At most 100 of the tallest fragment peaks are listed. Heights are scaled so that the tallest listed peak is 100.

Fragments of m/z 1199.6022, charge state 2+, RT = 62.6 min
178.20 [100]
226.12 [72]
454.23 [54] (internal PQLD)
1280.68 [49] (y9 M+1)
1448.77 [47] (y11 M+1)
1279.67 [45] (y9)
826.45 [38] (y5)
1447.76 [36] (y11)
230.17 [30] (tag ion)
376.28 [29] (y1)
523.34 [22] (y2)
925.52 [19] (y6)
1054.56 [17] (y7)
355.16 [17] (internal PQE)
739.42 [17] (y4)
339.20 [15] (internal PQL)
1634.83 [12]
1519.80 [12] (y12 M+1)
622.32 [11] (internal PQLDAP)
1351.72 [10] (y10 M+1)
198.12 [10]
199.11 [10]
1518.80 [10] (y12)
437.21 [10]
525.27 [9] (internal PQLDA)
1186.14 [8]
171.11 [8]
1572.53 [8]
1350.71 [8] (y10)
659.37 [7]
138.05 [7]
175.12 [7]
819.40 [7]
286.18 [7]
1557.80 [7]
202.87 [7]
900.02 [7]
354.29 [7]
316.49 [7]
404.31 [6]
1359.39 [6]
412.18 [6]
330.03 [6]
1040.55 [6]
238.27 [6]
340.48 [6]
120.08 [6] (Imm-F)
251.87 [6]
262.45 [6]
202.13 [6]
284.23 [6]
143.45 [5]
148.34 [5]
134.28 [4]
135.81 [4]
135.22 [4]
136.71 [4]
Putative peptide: [+42.0106]-ADPTPQLDAPAPQEVSSEFK[+229.1629] (0.99)
Modified residues: acetylation on the N-terminus and a TMT 6/10/11-plex tag on K20
Elemental formula: C103[13C]4H165N24[15N]O37
Theoretical neutral mass: 2397.1903 Da
Intensity explained: 56%
Protein match: Solute carrier family 4 (anion exchanger), member 1, adaptor protein (Slc4a1ap, E9PX68)
Taxon: Mus musculus
Neutral mass: 2397.190 Da
Order taken from the database: A1-D8, P12-Q13, S17-E18

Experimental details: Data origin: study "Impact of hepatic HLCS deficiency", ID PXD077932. The sample was prepared from Mus musculus. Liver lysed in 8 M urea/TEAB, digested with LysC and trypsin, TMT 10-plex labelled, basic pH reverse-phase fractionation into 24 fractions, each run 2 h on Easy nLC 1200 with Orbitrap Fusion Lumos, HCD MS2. Sample details: run type: fraction series; material: liver; genotype: Hlcs floxed; time: 24 h fasted; tmt mix: eGFP-injected control and iCre-injected Hlcs liver knockout; fraction: 9. Proteins were proteolysed with trypsin. Note that the data were acquired on Orbitrap Fusion Lumos with HCD fragmentation.